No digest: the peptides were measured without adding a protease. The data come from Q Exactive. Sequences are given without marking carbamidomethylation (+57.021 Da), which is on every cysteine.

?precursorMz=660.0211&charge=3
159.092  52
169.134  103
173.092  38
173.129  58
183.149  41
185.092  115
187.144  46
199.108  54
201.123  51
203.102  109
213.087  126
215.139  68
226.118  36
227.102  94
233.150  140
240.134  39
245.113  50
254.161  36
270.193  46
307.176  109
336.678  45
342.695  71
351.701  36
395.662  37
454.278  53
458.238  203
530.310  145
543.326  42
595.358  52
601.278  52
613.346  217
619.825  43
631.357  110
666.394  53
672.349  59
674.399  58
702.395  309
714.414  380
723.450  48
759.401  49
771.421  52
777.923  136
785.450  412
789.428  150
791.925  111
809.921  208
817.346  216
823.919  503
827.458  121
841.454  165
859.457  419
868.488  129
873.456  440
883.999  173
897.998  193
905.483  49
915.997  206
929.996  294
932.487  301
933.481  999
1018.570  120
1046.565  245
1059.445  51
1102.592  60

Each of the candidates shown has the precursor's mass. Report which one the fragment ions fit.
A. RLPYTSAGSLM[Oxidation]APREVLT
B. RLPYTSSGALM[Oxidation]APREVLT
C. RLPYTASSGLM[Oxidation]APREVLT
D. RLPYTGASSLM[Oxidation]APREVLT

Answer: C

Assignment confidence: very high
What each peak is: 233.15: y2 | 714.41: y6 | 785.45: y7 | 932.49: y8 | 1102.59: y10 | 270.19: b2 | 530.31: b4 | 631.36: b5 | 702.40: b6 | 351.70: b6++ | 789.43: b7 | 933.48: b9 | 1046.57: b10 | 759.40: b14++ | 823.92: b15++ | 873.46: b16++ | 930.00: b17++ | 215.14: y2-H2O | 868.49: y8-CH4SO | 613.35: b5-H2O | 307.18: b5-H2O++ | 342.70: b6-H2O++ | 771.42: b7-H2O | 458.24: b9-H2O++ | 672.35: b13-H2O++ | 674.40: a6 | 905.48: a9 | 1018.57: a10 | 173.09: int(TA) | 254.16: int(PR) | 595.36: int(PREVL)